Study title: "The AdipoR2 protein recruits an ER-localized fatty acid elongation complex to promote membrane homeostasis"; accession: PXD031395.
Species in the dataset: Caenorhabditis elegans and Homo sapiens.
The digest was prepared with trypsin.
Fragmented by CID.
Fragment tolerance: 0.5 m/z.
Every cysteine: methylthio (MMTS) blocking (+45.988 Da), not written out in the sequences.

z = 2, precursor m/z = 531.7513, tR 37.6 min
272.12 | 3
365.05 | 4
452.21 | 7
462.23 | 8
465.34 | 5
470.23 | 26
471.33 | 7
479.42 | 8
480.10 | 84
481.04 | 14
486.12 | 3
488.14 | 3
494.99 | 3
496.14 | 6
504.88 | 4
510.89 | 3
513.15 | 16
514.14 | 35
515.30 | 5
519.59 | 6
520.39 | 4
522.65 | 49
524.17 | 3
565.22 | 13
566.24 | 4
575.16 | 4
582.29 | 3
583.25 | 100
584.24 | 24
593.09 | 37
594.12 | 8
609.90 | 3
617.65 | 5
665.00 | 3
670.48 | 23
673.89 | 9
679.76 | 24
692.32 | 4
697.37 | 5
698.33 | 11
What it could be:
#1 TTPAVLDSDGS	very likely
PTMs: none; Precursor mass error: +0.3 ppm; Explained intensity: 68%; Backbone bonds with an ion: 4 of 10; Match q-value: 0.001; Neutral mass: 1061.488 Da; Peptide ends: one end was not made by the enzyme
Peak identities:
* 365.05 = y4
* 480.10 = y5
* 593.09 = y6
* 692.32 = y7
* 470.23 = b5
* 583.25 = b6
* 698.33 = b7
* 575.16 = y6-H2O
* 452.21 = b5-H2O
* 565.22 = b6-H2O
* 272.12 = a3
* 522.65 = precursor-H2O 2+
* 471.33 = b5 13C
* 481.04 = y5 13C
* 566.24 = b6-H2O 13C
* 584.24 = b6 13C
* 594.12 = y6 13C